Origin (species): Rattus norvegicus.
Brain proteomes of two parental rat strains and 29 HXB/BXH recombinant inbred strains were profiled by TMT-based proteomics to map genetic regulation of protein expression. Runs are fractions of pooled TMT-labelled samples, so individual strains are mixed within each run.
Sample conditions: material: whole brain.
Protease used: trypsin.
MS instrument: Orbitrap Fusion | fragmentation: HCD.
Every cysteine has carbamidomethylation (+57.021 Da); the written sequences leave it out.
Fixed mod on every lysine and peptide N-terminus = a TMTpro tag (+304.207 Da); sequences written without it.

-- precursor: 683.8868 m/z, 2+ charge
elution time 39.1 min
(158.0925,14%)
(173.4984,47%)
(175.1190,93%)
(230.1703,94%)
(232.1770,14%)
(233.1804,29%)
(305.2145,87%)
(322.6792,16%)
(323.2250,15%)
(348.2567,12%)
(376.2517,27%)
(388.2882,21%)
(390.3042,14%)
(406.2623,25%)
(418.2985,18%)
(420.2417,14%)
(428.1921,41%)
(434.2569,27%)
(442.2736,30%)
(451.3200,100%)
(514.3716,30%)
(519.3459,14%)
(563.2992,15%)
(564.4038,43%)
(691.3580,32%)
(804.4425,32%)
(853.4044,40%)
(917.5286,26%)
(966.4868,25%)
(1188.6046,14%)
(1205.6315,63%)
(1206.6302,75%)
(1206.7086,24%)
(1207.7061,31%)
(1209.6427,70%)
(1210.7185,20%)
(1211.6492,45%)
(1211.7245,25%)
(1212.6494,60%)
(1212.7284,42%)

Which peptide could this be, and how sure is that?
ATCSEIILR - 0.99

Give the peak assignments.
[(158.0925, "y1-NH3"), (175.1190, "y1"), (305.2145, "cleaved tag"), (348.2567, "a1"), (376.2517, "b1"), (514.3716, "y4"), (853.4044, "b5"), (966.4868, "b6")]

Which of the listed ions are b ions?
b1, b5 and b6.

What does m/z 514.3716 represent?
What appears at m/z 514.3716 is y4, namely the last 4 residues (IILR), charge 1+.

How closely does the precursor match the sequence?
Calculation gives m/z 683.8878, hence an error of -1.5 ppm.